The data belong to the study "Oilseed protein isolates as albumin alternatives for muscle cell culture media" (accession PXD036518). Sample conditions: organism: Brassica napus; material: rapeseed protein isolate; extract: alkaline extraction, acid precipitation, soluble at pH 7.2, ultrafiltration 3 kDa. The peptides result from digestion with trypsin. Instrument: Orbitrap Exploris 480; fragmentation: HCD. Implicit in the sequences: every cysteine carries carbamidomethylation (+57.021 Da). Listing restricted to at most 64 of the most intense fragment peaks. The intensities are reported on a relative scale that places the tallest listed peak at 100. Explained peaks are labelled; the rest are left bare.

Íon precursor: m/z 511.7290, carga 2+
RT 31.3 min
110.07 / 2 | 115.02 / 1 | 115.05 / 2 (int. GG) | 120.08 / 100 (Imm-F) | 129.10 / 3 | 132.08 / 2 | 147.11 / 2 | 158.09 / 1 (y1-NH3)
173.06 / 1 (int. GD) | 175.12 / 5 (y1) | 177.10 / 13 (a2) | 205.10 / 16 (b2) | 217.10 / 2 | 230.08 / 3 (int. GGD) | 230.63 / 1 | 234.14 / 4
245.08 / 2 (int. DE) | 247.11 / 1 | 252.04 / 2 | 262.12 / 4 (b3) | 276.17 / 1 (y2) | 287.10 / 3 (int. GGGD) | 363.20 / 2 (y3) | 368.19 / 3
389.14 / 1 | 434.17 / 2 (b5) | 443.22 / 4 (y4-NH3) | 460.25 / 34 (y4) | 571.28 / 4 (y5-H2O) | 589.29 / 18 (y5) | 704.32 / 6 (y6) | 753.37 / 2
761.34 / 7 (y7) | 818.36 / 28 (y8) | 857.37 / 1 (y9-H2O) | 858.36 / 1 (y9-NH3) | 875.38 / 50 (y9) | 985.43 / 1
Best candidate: FGGGDEPSTR
Est. probability: 0.99
PTMs: none; Monoisotopic mass: 1021.4465 Da; Mass error: -3.0 ppm; Share of listed intensity explained: 92%; Bonds covered: 9 of 9; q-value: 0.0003; Precursor neutral mass: 1021.443 Da